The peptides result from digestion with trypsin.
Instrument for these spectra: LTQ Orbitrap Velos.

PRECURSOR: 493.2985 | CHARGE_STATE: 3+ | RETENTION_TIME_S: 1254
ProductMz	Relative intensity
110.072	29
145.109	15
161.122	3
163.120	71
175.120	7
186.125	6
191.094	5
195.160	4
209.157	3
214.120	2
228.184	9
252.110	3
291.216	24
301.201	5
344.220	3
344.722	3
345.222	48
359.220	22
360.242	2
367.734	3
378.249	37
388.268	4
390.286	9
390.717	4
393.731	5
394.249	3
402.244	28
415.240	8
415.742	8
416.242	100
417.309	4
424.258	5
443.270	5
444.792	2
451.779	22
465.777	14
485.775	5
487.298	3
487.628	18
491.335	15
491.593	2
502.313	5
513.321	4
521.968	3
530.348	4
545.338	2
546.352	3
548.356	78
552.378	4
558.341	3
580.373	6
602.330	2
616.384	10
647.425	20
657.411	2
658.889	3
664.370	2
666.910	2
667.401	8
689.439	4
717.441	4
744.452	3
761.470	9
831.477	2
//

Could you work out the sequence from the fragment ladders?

A neutral mass of 1476.874 Da follows from the precursor at m/z 493.2985 with charge 3+.

Take water plus a proton (19.018) as the start and read the y series from the C-terminus:
y1 291.216: +272.198 = K(+144.10)
y2 378.249: +87.033 = S
y3 491.335: +113.086 = L/I
y4 548.356: +57.021 = G
y5 647.425: +99.069 = V
y6 761.470: +114.045 = N
What remains between the final y ion and the whole peptide (MH+)? 716.41 = an open gap

b ladder, starting at 1.007 for a proton, read from the N-terminus:
b1 417.309: +416.302 = K(+144.10) with the terminal +144.10
b2 580.373: +163.064 = Y
b4 831.477: +251.104 = a gap (could be H + N, in either order)

From b 580.373, y 761.470 and the neutral mass: 137.05 = H

The assignment is (itraq4)-K(itraq4)YHNVGLSK(itraq4), and calculation gives its mass as 1476.878 Da. Note that the steps do not separate L from I.

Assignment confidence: 99%
Ions assigned:
m/z 110.072: imm. H
m/z 145.109: whole tag
m/z 186.125: int(NV-CO)
m/z 209.157: b1^2
m/z 214.120: int(NV)
m/z 252.110: int(HN)
m/z 291.216: y1
m/z 359.220: b3^2
m/z 360.242: y2-H2O
m/z 378.249: y2
m/z 416.242: b4^2
m/z 417.309: b1
m/z 465.777: b5^2
m/z 485.775: b6-NH3^2
m/z 487.298: prec-H2O^3
m/z 487.628: prec-NH3^3
m/z 491.335: y3
m/z 530.348: y4-H2O
m/z 548.356: y4
m/z 552.378: a2
m/z 580.373: b2
m/z 647.425: y5
m/z 689.439: a3
m/z 761.470: y6
m/z 831.477: b4